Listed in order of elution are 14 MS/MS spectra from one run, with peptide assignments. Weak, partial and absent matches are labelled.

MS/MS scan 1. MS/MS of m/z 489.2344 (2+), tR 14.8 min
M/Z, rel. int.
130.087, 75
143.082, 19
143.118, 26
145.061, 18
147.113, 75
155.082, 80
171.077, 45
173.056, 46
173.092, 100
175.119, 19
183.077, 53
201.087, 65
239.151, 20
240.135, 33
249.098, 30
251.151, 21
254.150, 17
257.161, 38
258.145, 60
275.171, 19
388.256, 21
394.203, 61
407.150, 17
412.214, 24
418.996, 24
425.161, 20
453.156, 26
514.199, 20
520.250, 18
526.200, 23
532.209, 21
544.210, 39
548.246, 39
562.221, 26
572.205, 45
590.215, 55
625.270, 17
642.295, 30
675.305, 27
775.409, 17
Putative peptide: EAVEHLQK and an aluminium ion in place of three protons (+23.958 Da), position not fixed by the fragments [fairly confident]
Species: Equus caballus
Precursor neutral mass: 976.454 Da
Fragment annotation: y1-NH3 130.09 | y1 147.11 | a2 173.09 | b2-H2O 183.08 | b2 201.09 | int HL 251.15 | y2-H2O 257.16 | y2-NH3 258.15 | y2 275.17 | y3 388.26 | a4 425.16 | b4 453.16 | int E(al)HLQ 532.21 | a5 562.22 | b5-H2O 572.21 | b5 590.22

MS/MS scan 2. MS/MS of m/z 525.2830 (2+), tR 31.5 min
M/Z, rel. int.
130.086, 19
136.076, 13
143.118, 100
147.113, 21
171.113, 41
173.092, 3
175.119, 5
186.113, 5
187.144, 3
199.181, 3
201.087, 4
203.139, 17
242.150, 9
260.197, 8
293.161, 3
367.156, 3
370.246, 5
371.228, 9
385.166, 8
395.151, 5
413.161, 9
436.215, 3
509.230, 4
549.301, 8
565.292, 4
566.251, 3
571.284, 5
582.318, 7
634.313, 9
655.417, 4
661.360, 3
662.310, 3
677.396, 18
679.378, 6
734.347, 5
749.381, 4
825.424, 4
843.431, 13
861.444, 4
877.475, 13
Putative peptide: AVAEPGIQLK plus an aluminium ion in place of three protons (+23.958 Da), site not determined [fairly confident]
Precursor neutral mass: 1048.551 Da
Fragment annotation: y1-NH3 130.09 | a2 143.12 | y1 147.11 | b2 171.11 | b3 242.15 | y2 260.20 | a4 367.16 | y3-H2O 370.25 | y3-NH3 371.23 | b4 395.15 | a7 634.31 | y6 655.42 | b7 662.31 | y8-H2O 861.44

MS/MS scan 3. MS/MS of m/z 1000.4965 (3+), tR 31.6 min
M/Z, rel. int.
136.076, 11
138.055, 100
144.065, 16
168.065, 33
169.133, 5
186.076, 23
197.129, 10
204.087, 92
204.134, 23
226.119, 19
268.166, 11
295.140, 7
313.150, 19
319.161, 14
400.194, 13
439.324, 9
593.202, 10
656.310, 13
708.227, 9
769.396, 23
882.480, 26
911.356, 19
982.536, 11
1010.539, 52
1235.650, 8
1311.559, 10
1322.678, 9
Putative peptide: RQDQQIIQPQSPVAVGQSKPGC(cam)YDN(deam)GK [fairly confident]
Calculated mass: 2998.4567 Da
Error: +3.7 ppm
Matched intensity: 48%
Species: Equus caballus
Precursor neutral mass: 2998.468 Da
Fragment annotation: imm Y 136.08 | y2 204.13 | int PVA 268.17 | int PQS-H2O 295.14 | int PQS 313.15 | y3 319.16 | b3 400.19 | int PGC(cam)YD 593.20 | b5 656.31 | int PGC(cam)YDN(deam) 708.23 | b6 769.40 | b7 882.48 | y8 911.36 | a8 982.54 | b8 1010.54 | b10 1235.65 | y12 1311.56 | b11 1322.68

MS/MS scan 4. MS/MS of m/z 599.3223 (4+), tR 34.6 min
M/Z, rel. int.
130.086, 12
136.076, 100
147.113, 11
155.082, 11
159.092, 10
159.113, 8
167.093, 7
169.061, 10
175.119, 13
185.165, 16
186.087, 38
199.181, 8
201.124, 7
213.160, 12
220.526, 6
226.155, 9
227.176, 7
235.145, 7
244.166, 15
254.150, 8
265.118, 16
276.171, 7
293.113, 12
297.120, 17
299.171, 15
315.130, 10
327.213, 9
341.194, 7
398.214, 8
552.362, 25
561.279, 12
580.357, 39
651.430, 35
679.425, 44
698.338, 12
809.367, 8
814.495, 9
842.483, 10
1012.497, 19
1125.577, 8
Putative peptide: GLRPGVVYEGQLISVQHYGH(cam)K [fairly confident]
Calculated mass: 2393.2604 Da
Error: -0.1 ppm
Matched intensity: 81%
Species: Equus caballus
Precursor neutral mass: 2393.260 Da
Fragment annotation: y1-NH3 130.09 | imm Y 136.08 | y1 147.11 | int PG 155.08 | int GQ 186.09 | int LI-CO 199.18 | int IS 201.12 | int LI 227.18 | int PGV 254.15 | int YE-CO 265.12 | int YE 293.11 | int EGQ-H2O 297.12 | int GQL 299.17 | int EGQ 315.13 | b3 327.21 | y2 341.19 | y3 398.21 | a6 552.36 | y4 561.28 | b6 580.36 | a7 651.43 | b7 679.43 | y5 698.34 | y6-NH3 809.37 | a8 814.50 | b8 842.48 | y8 1012.50 | y9 1125.58

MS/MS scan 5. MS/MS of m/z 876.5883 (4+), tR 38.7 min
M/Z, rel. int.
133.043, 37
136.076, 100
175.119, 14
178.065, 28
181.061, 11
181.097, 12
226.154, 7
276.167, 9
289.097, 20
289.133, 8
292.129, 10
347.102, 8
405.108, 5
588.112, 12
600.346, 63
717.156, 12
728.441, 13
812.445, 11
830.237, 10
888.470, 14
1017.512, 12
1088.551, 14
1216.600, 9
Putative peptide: C(cam)QC(cam)DELC(cam)SYYQSC(cam)C(cam)ADYQAEC(cam)KPQVTR with an aluminium ion in place of three protons (+23.958 Da) (unlocalised) [tentative]
Precursor neutral mass: 3502.324 Da
Fragment annotation: a1 133.04 | imm Y 136.08 | y1 175.12 | int KP 226.15 | y2 276.17 | b2 289.10 | int C(cam)K 289.13 | int YQ 292.13 | int C(cam)AD 347.10 | b4 588.11 | y5 600.35 | b5 717.16 | y6 728.44 | b6 830.24 | y7 888.47 | y8 1017.51 | y9 1088.55 | y10 1216.60

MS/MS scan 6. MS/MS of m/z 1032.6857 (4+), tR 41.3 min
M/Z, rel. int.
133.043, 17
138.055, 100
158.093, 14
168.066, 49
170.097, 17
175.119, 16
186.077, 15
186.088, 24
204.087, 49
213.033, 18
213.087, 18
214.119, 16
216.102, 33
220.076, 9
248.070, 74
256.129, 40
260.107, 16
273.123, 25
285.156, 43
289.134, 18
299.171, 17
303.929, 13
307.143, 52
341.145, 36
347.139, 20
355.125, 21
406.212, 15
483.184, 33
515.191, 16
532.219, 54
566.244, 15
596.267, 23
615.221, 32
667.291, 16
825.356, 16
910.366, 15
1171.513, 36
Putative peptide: SC(cam)VNAIPDQC(cam)NPLPC(cam)KEDGYM(ox)SC(cam)KDGQATFTC(cam)VC(cam)K at M+1 [tentative]; or SC(cam)VNAIPDQC(cam)NP(ox)LPC(cam)KEDGYMSC(cam)KDGQATFTC(cam)VC(cam)K at M+1 [doubtful]; or SC(cam)VNAIPDQC(cam)NPLP(ox)C(cam)KEDGYMSC(cam)KDGQATFTC(cam)VC(cam)K at M+1 [doubtful]; or SC(cam)VNAIP(ox)DQC(cam)NPLPC(cam)KEDGYMSC(cam)KDGQATFTC(cam)VC(cam)K at M+1 [doubtful]
Precursor neutral mass: 4126.714 Da (M+1 peak)
Fragment annotation, assuming the first: imm C(cam) 133.04 | a2 220.08 | b2 248.07 | int VNA 285.16 | y2-H2O 289.13 | int NAI 299.17 | y2 307.14 | int PDQ 341.15 | b3 347.14 | y3 406.21 | b5-NH3 515.19 | b5 532.22 | y4 566.24 | int PDQC(cam)N 615.22 | y5 667.29

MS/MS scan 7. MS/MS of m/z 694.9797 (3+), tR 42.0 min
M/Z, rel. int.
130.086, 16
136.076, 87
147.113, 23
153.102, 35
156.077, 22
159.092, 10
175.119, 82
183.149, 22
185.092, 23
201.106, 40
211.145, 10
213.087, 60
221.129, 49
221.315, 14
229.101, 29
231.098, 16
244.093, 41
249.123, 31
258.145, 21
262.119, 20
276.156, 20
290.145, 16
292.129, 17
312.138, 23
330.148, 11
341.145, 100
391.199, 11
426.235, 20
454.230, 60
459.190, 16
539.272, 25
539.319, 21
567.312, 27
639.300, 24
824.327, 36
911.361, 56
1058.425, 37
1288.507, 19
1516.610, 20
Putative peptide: LPDQLPMTEFSEGD(-h2o)NHDR [tentative]; or LPDQLPMTEFSE(-h2o)GDNHDR [doubtful]; or LPDQLPMTEFSEGDNHD(-h2o)R [doubtful]
Species: Equus caballus
Precursor neutral mass: 2081.917 Da
Fragment annotation, assuming the first: y1 175.12 | a2 183.15 | b2 211.15 | y4-H2O²⁺ 262.12 | y2 290.15 | int PMT-H2O 312.14 | int PMT 330.15 | int PDQ 341.15 | a4 426.24 | b4 454.23 | int PMTE 459.19 | a5 539.32 | b5 567.31 | y7 824.33 | y8 911.36 | y9 1058.43 | y11 1288.51 | y13 1516.61

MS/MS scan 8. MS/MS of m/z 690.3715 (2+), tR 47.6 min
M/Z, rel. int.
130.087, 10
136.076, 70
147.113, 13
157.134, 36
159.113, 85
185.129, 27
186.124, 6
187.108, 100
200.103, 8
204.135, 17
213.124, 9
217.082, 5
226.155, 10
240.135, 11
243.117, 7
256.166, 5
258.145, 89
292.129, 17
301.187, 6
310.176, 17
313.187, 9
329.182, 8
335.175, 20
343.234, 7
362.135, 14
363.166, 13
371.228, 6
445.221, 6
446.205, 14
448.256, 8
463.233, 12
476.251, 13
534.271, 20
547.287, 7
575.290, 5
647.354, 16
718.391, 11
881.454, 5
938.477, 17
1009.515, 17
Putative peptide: SVAIAGYALAQMGK [confident]
Calculated mass: 1378.7279 Da
Error: +0.4 ppm
Matched intensity: 86%
Species: Equus caballus
Precursor neutral mass: 1378.728 Da
Fragment annotation: y1-NH3 130.09 | imm Y 136.08 | y1 147.11 | int AI-CO 157.13 | a2 159.11 | int AI 185.13 | y2-H2O 186.12 | b2 187.11 | int AQ 200.10 | y2 204.14 | b3-H2O 240.14 | int AIA 256.17 | b3 258.15 | int AGY 292.13 | int LAQ 313.19 | y3 335.18 | a4 343.23 | int AGYA 363.17 | b4 371.23 | y4-H2O 445.22 | y4-NH3 446.21 | y4 463.23 | y5 534.27 | y6 647.35 | y7 718.39 | y8 881.45 | y9 938.48 | y10 1009.52

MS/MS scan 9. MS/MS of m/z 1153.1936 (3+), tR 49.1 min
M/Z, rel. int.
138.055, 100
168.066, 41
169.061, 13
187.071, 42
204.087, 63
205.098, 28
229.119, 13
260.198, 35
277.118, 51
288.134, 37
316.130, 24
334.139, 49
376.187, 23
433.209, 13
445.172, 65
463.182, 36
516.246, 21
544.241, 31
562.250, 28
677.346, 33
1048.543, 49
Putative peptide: EGFEVVQGSVSSTNFYSTC(cam)QSNGKWSNSELK at M+1 [doubtful]; or EGFEVVQGSVSSTNFYSTC(cam)QSN(deam)GKWSNSELK [doubtful]
Precursor neutral mass: 3456.559 Da (M+1 peak)
Fragment annotation, assuming the first: b2-H2O 169.06 | b2 187.07 | int GF 205.10 | int EV 229.12 | y2 260.20 | int FE 277.12 | b3-H2O 316.13 | b3 334.14 | int FEV 376.19 | int GFEV 433.21 | b4-H2O 445.17 | b4 463.18 | b5-H2O 544.24 | b5 562.25 | y6 677.35 | y9 1048.54

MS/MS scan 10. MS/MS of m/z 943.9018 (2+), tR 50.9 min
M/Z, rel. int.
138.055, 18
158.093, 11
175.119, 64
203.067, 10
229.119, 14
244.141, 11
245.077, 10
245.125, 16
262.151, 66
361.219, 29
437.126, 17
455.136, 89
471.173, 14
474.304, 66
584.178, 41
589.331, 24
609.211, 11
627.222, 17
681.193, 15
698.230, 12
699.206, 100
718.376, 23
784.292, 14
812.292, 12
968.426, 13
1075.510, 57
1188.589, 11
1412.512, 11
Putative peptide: SDLDEDIMPEEDIVSR, carrying an aluminium ion in place of three protons (+23.958 Da) at an undetermined site [fairly confident]
Species: Equus caballus
Precursor neutral mass: 1885.789 Da
Fragment annotation: y1-NH3 158.09 | y1 175.12 | b2 203.07 | int DL 229.12 | y2-H2O 244.14 | int ED 245.08 | y2-NH3 245.13 | y2 262.15 | y3 361.22 | b4-H2O 437.13 | b4 455.14 | int PEED 471.17 | y4 474.30 | b5 584.18 | y5 589.33 | b6-H2O 681.19 | b6 699.21 | y6 718.38 | a7 784.29 | b7 812.29 | y9 1075.51 | y10 1188.59

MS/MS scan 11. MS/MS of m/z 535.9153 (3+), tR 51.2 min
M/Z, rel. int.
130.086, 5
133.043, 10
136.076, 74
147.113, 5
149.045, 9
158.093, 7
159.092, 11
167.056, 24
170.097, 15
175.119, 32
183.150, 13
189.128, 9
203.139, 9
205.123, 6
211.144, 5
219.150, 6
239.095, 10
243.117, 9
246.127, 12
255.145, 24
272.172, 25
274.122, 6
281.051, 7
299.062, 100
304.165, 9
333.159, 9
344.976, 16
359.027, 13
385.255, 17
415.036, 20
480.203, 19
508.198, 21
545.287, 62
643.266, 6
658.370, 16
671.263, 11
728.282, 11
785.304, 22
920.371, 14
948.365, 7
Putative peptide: C(cam)IN(-nh3)HYGGYLC(cam)LPR [leaning]
Precursor neutral mass: 1604.724 Da
Fragment annotation: a1 133.04 | imm Y 136.08 | y1-NH3 158.09 | y1 175.12 | int LP-CO 183.15 | int LP 211.14 | a2 246.13 | y2-NH3 255.15 | y2 272.17 | b2 274.12 | y3 385.26 | a4 480.20 | b4 508.20 | y4 545.29 | a5 643.27 | y5 658.37 | b5 671.26 | b6 728.28 | b7 785.30 | a8 920.37 | b8 948.37

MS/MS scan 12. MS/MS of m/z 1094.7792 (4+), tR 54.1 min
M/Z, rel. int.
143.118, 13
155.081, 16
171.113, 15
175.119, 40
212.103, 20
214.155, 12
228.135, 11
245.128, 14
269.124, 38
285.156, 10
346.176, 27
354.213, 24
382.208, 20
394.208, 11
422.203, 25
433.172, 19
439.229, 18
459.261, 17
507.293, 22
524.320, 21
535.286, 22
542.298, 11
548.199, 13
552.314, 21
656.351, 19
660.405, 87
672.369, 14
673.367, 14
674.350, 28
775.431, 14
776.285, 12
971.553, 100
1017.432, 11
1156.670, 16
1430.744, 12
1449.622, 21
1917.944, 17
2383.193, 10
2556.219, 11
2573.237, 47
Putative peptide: TPFITNPGYDNGNGIQLPGTSGQQPSVGQQMIFEEHGFRR at M+1 [tentative]; or TPFITNPGYDN(deam)GNGIQLPGTSGQQPSVGQQMIFEEHGFRR [doubtful]; or TPFITNPGYDNGN(deam)GIQLPGTSGQQPSVGQQMIFEEHGFRR [doubtful]
Precursor neutral mass: 4375.088 Da (M+1 peak)
Fragment annotation, assuming the first: a2 171.11 | y1 175.12 | int NPG 269.12 | int NGI 285.16 | b3 346.18 | int PGYD 433.17 | b4 459.26 | b5-H2O 542.30 | y5 672.37 | y5 iso1 673.37 | b6 674.35 | y16 1917.94 | y23-NH3 2556.22 | y23 2573.24

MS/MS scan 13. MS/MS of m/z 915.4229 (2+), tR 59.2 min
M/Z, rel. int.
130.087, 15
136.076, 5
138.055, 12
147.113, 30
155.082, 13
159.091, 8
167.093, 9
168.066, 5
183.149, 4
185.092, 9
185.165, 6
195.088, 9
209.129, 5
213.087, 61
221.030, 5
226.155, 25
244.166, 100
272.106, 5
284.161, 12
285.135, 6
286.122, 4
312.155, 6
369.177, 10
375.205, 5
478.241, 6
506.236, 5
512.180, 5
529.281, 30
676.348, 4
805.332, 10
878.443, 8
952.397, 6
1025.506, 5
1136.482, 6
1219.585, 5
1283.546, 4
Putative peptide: C(pyrocam)GVPDVGHFTTFPGMPK [leaning]
Precursor neutral mass: 1828.831 Da
Fragment annotation: y1-NH3 130.09 | y1 147.11 | int PG 155.08 | int GH-CO 167.09 | int PD-CO 185.09 | int GH 195.09 | int PD 213.09 | y2-H2O 226.16 | y2 244.17 | a3 272.11 | int HF 285.14 | int PGM 286.12 | int VPD 312.16 | int GVPD 369.18 | y3 375.21 | int PDVGH 506.24 | b5 512.18 | y5 529.28 | y6 676.35 | b8 805.33 | y8 878.44 | b9 952.40 | y9 1025.51 | b11-H2O 1136.48 | y11 1219.59 | b12-H2O 1283.55

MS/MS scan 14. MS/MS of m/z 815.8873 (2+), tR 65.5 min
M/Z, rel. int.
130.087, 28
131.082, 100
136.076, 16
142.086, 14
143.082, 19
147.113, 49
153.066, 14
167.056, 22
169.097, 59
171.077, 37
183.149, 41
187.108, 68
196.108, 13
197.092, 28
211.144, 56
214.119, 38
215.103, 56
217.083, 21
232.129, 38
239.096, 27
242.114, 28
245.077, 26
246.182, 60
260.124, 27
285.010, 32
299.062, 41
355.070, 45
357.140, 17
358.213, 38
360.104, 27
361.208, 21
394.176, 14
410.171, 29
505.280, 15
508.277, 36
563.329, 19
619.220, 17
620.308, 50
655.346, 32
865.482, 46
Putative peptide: (cam)-TTDEDFPLFFDVK [leaning]
Precursor neutral mass: 1629.760 Da
Fragment annotation: y1-NH3 130.09 | a1 131.08 | y1 147.11 | int PL-CO 183.15 | int DV-CO 187.11 | int PL 211.14 | int DV 215.10 | int TD 217.08 | a2 232.13 | b2-H2O 242.11 | int DE 245.08 | y2 246.18 | b2 260.12 | b3-H2O 357.14 | int FPL 358.21 | int DED 360.10 | y3 361.21 | int FFD 410.17 | int FPLF 505.28 | y4 508.28 | b5 619.22 | int PLFFD 620.31 | y5 655.35 | y7 865.48

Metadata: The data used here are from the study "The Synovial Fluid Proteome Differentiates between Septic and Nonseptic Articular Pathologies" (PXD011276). The sample was taken from Equus caballus. Conditions of this sample: material: synovial fluid; health: osteochondrosis; extract: ProteoMiner low-abundance protein enrichment, on-bead tryptic digest. Digestion was done with trypsin. What were the spectra measured on? Q Exactive.